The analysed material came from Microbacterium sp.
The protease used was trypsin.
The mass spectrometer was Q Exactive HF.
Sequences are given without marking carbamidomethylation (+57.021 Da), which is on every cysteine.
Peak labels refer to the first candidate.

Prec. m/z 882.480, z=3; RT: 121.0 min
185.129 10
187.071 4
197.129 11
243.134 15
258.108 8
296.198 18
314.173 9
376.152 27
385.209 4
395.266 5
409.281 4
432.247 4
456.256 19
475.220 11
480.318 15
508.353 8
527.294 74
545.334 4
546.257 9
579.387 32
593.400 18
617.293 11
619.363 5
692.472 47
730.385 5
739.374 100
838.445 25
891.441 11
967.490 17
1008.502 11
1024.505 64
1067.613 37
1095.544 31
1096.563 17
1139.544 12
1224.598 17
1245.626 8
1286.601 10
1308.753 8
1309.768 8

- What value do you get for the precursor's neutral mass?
  Applying (m/z − 1.00728) × 3 yields 2644.418 Da.

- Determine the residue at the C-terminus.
  Arginine, i.e. R.

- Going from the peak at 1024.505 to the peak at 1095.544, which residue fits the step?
  That is a gap of 71.039, so it matches alanine (A) (residue mass 71.037).

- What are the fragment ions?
  y4+ = 456.26; y5+ = 527.29; y7+ = 739.37; y8+ = 838.45; y9+ = 967.49; y10+ = 1024.51; y11+ = 1095.54; y12+ = 1224.60; b2+ = 197.13; b3+ = 296.20; b4+ = 395.27; b5+ = 508.35; b6+ = 579.39; b7+ = 692.47; b10+ = 1067.61; b13+ = 1308.75; int(LA) = 185.13; int(GE) = 187.07; int(LE) = 243.13; int(EAG) = 258.11; int(ALE) = 314.17; int(PYD) = 376.15; int(AALE) = 385.21; int(PVVL) = 409.28; int(PYDV) = 475.22; int(PVVLA) = 480.32; int(PYDVA) = 546.26; int(PVVLAI) = 593.40; int(PYDVAA) = 617.29; b13+ isotope = 1309.77

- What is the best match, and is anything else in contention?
  VPVVLAIPYDVAALEAGEVPDAPSPR
Certainty: confident, 99%